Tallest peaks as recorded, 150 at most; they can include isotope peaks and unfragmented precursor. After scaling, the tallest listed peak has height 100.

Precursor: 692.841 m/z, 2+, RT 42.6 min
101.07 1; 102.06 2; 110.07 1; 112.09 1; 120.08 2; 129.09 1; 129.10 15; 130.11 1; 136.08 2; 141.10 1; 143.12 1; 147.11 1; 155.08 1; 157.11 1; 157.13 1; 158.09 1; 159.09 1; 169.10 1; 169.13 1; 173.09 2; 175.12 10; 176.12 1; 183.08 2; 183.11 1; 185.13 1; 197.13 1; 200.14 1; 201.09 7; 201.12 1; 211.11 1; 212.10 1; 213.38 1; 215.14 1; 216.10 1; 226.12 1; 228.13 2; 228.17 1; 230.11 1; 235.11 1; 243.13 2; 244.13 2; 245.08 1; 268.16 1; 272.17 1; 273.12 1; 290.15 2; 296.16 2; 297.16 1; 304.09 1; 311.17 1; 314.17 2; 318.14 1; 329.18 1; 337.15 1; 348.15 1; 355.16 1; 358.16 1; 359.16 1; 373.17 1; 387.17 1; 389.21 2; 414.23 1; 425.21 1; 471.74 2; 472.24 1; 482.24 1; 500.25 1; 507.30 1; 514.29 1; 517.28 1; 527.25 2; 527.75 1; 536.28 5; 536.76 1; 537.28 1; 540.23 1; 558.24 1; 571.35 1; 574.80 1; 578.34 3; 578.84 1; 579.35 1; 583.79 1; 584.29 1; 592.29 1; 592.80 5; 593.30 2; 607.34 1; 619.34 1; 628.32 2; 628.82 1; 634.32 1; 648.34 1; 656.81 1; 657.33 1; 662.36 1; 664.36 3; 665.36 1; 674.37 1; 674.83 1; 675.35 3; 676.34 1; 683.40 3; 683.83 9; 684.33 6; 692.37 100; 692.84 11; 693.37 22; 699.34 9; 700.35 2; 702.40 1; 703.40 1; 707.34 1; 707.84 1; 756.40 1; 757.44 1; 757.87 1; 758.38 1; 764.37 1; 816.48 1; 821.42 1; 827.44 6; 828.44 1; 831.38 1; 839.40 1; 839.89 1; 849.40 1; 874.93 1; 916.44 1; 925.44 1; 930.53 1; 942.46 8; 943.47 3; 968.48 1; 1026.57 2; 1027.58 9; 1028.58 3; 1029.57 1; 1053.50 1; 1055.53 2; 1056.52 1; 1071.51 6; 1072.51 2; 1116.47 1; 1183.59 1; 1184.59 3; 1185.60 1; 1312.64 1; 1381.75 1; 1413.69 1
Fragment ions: a1 at 102.06; imm(R-NH3) at 112.09; imm(F) at 120.08; imm(Y) at 136.08; y1-H2O at 157.11; AL-CO internal at 157.13; y1-NH3 at 158.09; a2 at 173.09; y1 at 175.12; y1 iso1 at 176.12; b2-H2O at 183.08; AL internal at 185.13; b2 at 201.09; LE-CO internal at 215.14; LE internal at 243.13; DK internal at 244.13; ED internal at 245.08; y2-NH3 at 273.12; y2 at 290.15; b3-H2O at 296.16; b3 at 314.17; EDK-H2O internal at 355.16; EDK internal at 373.17; y3 at 389.21; y6^2+ at 414.23; b7^2+ at 425.21; y7^2+ at 471.74; y7^2+ iso1 at 472.24; y8-H2O^2+ at 527.25; y8-H2O^2+ iso1 at 527.75; y4 at 536.28; y4 iso1 at 537.28; b5-H2O at 540.23; b5 at 558.24; y9-H2O^2+ at 583.79; y9-NH3^2+ at 584.29; y9^2+ at 592.80; y9^2+ iso1 at 593.30; y10^2+ at 628.32; y10^2+ iso1 at 628.82; precursor-H2O^2+ at 683.83; precursor-H2O^2+ iso1 at 684.33; precursor^2+ at 692.84; y5 at 699.34; y5 iso1 at 700.35; y6 at 827.44; y6 iso1 at 828.44; b7-H2O at 831.38; b7 at 849.40; y7-NH3 at 925.44; y7 at 942.46; y7 iso1 at 943.47; y8-H2O at 1053.50; y8 at 1071.51; y8 iso1 at 1072.51; y9 at 1184.59
Best candidate: EALEDKYFVDR
Reliability: 0.99
Modifications: none
Molecular formula: C62H93N15O21
Calculated mass: 1383.6670 Da
Explained intensity: 39%
Bonds covered: 10 of 10
From protein: Citrate synthase (V1I91_00710, A0ABU7INM9)
Precursor neutral mass: 1383.667 Da
Order not shown by the fragments: none

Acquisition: Taxon: Maribacter sp. MAR_2009_72. The protease used was trypsin. Spectra were acquired by HCD fragmentation; the instrument was Q Exactive HF.